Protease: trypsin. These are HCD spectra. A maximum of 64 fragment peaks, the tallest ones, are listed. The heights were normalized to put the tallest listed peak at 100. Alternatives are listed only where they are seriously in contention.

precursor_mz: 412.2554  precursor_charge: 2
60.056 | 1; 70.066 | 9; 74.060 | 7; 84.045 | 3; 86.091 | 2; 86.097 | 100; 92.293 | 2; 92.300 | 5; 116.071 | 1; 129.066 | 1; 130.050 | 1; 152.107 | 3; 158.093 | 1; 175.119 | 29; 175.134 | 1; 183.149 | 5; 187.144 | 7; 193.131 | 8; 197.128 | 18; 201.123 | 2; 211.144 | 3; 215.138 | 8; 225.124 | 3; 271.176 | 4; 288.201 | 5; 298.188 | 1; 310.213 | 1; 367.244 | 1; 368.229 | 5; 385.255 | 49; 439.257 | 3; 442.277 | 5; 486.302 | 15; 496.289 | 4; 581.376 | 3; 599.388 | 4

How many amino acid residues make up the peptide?
Its length is 7 residues.

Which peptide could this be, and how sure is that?
- (-17.03)-QLLTPLR	secure

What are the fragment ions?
{"86.097": "imm(L/I)", "385.255": "y3+", "175.119": "y1+", "197.128": "a2+", "486.302": "y4+", "70.066": "imm(P)", "215.138": "internal LT", "74.060": "imm(T)", "187.144": "internal LT-CO", "288.201": "y2+", "183.149": "internal PL-CO", "368.229": "y3-NH3+", "271.176": "y2-NH3+", "599.388": "y5+", "439.257": "b4+", "211.144": "internal PL", "225.124": "b2+", "581.376": "y5-H2O+", "84.045": "a1+", "158.093": "y1-NH3+", "310.213": "a3+", "367.244": "y3-H2O+"}

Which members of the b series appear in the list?
b2 and b4.

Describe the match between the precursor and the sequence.
The theoretical m/z is 412.2554, which gives an error of -0.1 ppm.

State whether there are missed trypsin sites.
Zero missed sites.